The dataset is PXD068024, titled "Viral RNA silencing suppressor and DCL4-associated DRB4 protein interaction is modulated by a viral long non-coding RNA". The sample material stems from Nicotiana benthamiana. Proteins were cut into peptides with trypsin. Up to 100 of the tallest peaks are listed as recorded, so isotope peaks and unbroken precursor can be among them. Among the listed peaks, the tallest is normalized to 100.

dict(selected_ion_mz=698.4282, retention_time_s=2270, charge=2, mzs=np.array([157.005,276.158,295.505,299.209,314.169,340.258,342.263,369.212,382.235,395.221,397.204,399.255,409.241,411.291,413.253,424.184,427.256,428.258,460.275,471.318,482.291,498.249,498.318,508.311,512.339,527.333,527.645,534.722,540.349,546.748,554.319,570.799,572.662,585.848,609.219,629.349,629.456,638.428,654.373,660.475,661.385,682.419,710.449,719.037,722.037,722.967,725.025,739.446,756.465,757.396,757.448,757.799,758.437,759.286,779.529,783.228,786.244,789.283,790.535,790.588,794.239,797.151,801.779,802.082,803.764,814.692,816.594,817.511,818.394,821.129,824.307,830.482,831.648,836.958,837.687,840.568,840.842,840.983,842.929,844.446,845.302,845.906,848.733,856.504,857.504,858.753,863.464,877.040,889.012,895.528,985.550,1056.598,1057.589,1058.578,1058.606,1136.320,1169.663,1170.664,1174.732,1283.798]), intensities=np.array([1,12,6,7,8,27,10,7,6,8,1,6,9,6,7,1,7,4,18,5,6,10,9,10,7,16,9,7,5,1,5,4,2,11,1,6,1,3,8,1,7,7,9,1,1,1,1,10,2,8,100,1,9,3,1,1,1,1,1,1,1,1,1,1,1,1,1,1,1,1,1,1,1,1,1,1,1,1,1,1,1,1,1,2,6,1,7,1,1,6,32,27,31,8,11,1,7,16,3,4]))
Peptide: ILIAEVPTVAIEK [99%]
Modified residues: none | Chemical formula: C65H114N14O19 | Theoretical neutral mass: 1394.8385 Da | Error: +2.4 ppm | Matched intensity: 45% | Order not shown by the fragments: P7-V9, A10-I11, E12-K13
Explained peaks: 276.158 [y2+]; 460.275 [y4+]; 757.448 [y7+]; 856.504 [y8+]; 985.550 [y9+]; 1056.598 [y10+]; 1169.663 [y11+]; 340.258 [b3+]; 411.291 [b4+]; 540.349 [b5+]; 739.446 [y7-H2O+]; 512.339 [a5+]; 314.169 [internal IAE]; 369.212 [internal PTVA]; 397.204 [internal AEVP]; 427.256 [internal LIAE]; 428.258 [internal LIAE iso1]